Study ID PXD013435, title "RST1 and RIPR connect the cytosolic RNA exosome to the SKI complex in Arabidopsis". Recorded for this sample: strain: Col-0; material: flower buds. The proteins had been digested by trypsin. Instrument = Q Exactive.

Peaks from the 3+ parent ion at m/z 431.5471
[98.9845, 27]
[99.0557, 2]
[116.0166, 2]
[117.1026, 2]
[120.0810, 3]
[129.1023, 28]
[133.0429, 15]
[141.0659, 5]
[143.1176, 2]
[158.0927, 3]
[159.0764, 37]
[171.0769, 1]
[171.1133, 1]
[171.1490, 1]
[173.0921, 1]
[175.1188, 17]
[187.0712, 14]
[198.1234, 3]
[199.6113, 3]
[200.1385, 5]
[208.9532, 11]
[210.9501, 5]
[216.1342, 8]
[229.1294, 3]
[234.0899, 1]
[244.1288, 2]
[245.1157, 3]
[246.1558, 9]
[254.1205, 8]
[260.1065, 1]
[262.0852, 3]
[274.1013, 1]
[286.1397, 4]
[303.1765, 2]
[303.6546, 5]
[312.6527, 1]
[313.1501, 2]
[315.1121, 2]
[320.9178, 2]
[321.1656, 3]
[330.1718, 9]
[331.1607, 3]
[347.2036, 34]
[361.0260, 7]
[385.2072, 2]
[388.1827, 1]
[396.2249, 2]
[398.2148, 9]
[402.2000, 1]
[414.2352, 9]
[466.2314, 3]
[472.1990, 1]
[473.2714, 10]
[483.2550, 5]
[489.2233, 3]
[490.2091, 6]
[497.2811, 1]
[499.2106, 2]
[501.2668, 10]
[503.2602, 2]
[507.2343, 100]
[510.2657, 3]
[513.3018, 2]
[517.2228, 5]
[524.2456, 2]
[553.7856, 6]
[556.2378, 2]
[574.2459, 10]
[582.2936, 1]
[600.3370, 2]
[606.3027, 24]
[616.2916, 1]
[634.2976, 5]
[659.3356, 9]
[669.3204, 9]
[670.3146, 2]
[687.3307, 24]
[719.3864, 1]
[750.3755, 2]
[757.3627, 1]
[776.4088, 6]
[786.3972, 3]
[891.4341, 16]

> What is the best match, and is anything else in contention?
#1 DASKDGLVC[Carbamidomethyl]TAR, probability 99%

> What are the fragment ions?
y4	507.2343
a2	159.0764
y3	347.2036
y5	606.3027
b7	687.3307
y1	175.1188
y8	891.4341
Imm-C(cam)	133.0429
b2	187.0712
y9-H2O^2	501.2668
b6	574.2459
KDGL internal	414.2352
y2	246.1558
b7-H2O	669.3204
a7	659.3356
y4^2	254.1205
SK internal	216.1342
y4-NH3	490.2091
y7	776.4088
y10^2	553.7856
b5	517.2228
y5^2	303.6546
DGL internal	286.1397
y1-NH3	158.0927
y9^2	510.2657
SK-H2O internal	198.1234
SKD internal	331.1607
b8	786.3972
y2-NH3	229.1294
y4-H2O	489.2233
y4-H2O^2	245.1157
C[Carbamidomethyl]T internal	262.0852
b10^2	524.2456
b6-H2O	556.2378
KD internal	244.1288
b5-H2O	499.2106
GL-CO internal	143.1176
SKD-H2O internal	313.1501
DGLV internal	385.2072
SKDG internal	388.1827
TA internal	173.0921
VC[Carbamidomethyl] internal	260.1065
y6	719.3864
C[Carbamidomethyl]T-CO internal	234.0899
GL internal	171.1133
b4	402.2000
b3	274.1013

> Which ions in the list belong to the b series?
b2, b3, b4, b5, b6, b7, b8 and b10.